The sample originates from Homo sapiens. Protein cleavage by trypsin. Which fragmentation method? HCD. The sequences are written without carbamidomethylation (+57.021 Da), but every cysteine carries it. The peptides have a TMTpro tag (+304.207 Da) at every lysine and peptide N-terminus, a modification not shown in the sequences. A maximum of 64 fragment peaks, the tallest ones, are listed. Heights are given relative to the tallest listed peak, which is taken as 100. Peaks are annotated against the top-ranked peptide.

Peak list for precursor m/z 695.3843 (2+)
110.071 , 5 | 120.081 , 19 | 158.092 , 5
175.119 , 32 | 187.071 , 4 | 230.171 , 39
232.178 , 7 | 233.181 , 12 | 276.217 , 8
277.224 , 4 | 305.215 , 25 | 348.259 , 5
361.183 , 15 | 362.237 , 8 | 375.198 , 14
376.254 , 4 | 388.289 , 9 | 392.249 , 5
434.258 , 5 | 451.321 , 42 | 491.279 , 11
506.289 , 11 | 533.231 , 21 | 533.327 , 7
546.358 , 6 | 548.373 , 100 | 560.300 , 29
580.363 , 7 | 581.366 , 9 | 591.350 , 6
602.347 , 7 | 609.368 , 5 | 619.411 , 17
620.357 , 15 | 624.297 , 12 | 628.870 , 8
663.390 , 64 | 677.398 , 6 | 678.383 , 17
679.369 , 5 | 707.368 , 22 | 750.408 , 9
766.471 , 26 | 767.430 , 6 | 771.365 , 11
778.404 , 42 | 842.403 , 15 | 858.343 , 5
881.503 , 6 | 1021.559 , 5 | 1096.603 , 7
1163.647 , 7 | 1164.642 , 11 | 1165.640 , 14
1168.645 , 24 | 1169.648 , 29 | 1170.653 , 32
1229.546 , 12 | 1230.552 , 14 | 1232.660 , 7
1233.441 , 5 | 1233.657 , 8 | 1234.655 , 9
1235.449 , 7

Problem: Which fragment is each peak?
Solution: y2 at 548.37; parent-CH4SO++ at 663.39; b5-CH4SO at 778.40; y1 at 451.32; b3-CH4SO at 560.30; y4 at 766.47; tag ion at 305.22; b4-CH4SO at 707.37; imm. F at 120.08; y3 at 619.41; b5 at 842.40; b3 at 624.30; b4 at 771.37; b1 at 362.24; y5 at 881.50

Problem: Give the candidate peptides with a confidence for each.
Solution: GM(ox)DFAPK
Estimated probability: 0.90